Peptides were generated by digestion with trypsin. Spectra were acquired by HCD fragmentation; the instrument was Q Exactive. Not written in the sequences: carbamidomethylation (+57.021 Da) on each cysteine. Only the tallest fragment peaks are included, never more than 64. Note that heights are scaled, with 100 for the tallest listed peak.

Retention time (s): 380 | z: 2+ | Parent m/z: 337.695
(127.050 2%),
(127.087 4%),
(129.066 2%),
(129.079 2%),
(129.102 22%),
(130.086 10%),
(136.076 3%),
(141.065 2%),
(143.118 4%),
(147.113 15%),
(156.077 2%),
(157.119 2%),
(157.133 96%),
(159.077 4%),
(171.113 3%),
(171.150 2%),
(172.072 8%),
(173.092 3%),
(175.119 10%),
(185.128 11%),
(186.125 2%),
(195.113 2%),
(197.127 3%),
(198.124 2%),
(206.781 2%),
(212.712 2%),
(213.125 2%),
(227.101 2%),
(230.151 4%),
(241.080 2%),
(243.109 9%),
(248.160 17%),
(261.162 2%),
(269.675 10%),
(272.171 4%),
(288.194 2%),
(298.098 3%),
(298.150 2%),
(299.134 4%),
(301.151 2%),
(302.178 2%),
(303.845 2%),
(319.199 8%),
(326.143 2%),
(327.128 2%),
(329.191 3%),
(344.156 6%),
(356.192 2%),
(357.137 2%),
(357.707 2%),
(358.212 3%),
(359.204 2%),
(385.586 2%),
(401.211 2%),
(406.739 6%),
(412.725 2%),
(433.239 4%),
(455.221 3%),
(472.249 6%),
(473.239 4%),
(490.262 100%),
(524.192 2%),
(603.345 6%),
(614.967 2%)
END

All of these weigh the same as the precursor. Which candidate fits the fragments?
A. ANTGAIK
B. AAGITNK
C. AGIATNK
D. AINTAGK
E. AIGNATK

The answer is E.

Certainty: 99%
Interpreted peaks: 129.102 = y1-H2O | 130.086 = y1-NH3 | 143.118 = int(IG-CO) | 147.113 = y1 | 157.133 = a2 | 171.113 = int(IG) | 172.072 = int(GN) | 173.092 = int(AT) | 185.128 = b2 | 230.151 = y2-H2O | 243.109 = int(GNA) | 248.160 = y2 | 302.178 = y6²⁺ | 319.199 = y3 | 344.156 = int(GNAT) | 356.192 = b4 | 433.239 = y4 | 472.249 = y5-H2O | 473.239 = y5-NH3 | 490.262 = y5 | 603.345 = y6